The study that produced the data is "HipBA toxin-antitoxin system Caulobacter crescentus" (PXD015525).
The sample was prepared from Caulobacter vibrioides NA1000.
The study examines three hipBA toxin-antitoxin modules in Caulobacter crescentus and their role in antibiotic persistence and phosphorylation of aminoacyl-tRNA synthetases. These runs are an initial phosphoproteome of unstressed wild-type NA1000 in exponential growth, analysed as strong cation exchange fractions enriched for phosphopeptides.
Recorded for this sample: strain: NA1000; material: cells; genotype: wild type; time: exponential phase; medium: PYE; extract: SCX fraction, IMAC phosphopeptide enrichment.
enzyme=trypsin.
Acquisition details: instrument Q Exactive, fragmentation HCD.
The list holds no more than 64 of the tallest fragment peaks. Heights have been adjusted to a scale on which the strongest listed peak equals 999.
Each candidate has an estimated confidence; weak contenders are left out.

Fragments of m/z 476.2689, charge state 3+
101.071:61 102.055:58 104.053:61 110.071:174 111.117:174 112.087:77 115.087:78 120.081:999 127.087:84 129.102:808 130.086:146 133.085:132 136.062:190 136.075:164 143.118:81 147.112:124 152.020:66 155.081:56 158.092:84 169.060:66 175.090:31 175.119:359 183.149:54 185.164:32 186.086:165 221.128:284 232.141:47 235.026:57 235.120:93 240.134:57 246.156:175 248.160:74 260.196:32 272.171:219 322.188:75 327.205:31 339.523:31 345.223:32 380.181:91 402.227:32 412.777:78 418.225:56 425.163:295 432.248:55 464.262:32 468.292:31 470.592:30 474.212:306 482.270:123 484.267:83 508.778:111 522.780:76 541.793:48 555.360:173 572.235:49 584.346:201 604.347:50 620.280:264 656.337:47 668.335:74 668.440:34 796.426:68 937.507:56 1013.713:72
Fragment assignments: 175.119 is y1 | 232.141 is y2 | 345.223 is y3 | 555.360 is y5 | 668.440 is y6 | 412.777 is y7^2 | 474.212 is b4 | 380.181 is b6^2 | 541.793 is b9^2 | 158.092 is y1-NH3 | 468.292 is y8-H2O^2 | 604.347 is y10-NH3^2 | 175.090 is a2 | 470.592 is p-NH3^3 | 102.055 is immonium E | 104.053 is immonium M | 112.087 is immonium R-NH3
Interpretation: AMRDERLPLIGR
How sure: 99%
Modifications: none; Formula: C60H107N21O17S; Calculated mass: 1425.7875 Da; Mass error: -1.8 ppm; Share of listed intensity explained: 20%; Source protein: DNA-binding transcriptional regulator NtrC (ntrC, A0A0H3C8A1); Measured neutral mass: 1425.785 Da; Order not shown by the fragments: A1-D4, P8-L9